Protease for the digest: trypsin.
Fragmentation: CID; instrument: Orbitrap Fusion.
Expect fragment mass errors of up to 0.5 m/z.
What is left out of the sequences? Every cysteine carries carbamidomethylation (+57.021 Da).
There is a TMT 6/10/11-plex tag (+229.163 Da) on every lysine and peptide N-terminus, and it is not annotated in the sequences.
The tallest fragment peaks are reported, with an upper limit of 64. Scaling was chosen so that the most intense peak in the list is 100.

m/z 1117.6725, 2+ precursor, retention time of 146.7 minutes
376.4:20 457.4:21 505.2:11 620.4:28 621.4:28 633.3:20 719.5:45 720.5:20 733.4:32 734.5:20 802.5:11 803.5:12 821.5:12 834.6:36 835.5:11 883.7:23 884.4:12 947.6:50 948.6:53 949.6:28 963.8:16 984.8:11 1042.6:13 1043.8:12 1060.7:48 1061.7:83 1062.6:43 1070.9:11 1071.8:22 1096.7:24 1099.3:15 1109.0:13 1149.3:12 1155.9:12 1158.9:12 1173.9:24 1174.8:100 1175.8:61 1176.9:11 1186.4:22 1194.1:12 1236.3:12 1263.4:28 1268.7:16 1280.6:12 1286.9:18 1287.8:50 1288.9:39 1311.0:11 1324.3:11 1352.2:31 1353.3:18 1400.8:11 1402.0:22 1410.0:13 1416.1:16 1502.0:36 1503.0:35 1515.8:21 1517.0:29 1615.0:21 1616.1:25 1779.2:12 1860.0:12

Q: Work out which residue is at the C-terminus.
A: The residue is lysine (K).

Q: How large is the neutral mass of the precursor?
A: Neutral mass = 2 × (m/z − 1.00728) = 2233.330 Da.

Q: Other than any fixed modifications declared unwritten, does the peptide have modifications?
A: No modifications to list.

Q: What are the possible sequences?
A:
- NLYLSQLIILDTLEK | firm

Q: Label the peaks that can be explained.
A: [(376.4, "y1"), (457.4, "b2"), (620.4, "b3"), (719.5, "y4"), (720.5, "y4 isotope"), (733.4, "b4"), (802.5, "b5-H2O"), (803.5, "b5-NH3"), (834.6, "y5"), (835.5, "y5 isotope"), (947.6, "y6"), (948.6, "b6"), (949.6, "b6 isotope"), (1060.7, "y7"), (1061.7, "b7"), (1062.6, "b7 isotope"), (1109.0, "precursor-H2O^2"), (1173.9, "y8"), (1174.8, "b8"), (1175.8, "b8 isotope"), (1286.9, "y9"), (1287.8, "b9"), (1288.9, "b9 isotope"), (1400.8, "b10"), (1502.0, "y11"), (1503.0, "y11 isotope"), (1615.0, "y12"), (1616.1, "y12 isotope")]

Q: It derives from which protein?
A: Neurofibromin (NF1, P21359), residues 78 to 92.

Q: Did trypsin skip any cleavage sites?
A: The peptide contains none.

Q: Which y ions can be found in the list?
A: y1, y4, y5, y6, y7, y8, y9, y11 and y12.